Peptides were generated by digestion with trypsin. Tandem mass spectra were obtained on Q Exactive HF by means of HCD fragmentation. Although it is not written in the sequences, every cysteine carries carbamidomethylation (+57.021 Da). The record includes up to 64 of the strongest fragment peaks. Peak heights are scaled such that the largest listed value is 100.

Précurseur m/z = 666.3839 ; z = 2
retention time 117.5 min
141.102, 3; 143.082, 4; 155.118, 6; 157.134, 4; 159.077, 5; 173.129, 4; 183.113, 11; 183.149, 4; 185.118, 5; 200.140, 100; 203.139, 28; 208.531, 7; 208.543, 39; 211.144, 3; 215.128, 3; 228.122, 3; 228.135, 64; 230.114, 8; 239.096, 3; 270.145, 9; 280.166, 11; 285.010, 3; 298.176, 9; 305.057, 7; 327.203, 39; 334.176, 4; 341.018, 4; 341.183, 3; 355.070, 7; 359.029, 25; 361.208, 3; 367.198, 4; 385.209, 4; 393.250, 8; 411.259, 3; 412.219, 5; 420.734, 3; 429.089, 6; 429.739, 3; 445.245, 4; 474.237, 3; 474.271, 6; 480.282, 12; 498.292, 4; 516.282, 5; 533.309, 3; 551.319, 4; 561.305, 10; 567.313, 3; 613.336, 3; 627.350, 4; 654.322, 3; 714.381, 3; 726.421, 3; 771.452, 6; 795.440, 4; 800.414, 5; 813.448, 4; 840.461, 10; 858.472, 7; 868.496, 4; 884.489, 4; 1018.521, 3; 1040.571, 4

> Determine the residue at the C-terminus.
Leucine or isoleucine (L/I)

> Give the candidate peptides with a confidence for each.
* NIVFSPLSISAAL | 99%

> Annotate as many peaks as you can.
[(143.082, "internal AA"), (159.077, "internal SA"), (183.149, "internal PL-CO"), (200.140, "a2"), (203.139, "y2"), (211.144, "internal PL"), (228.135, "b2"), (230.114, "internal SAA"), (280.166, "internal SPL-H2O"), (298.176, "internal SPL"), (327.203, "b3"), (334.176, "internal VFS"), (361.208, "y4"), (385.209, "internal SPLS"), (411.259, "internal PLSI"), (445.245, "internal FSPL"), (474.271, "b4"), (498.292, "internal PLSIS"), (533.309, "a5"), (561.305, "b5"), (840.461, "b8-H2O"), (858.472, "b8"), (1040.571, "b10-H2O")]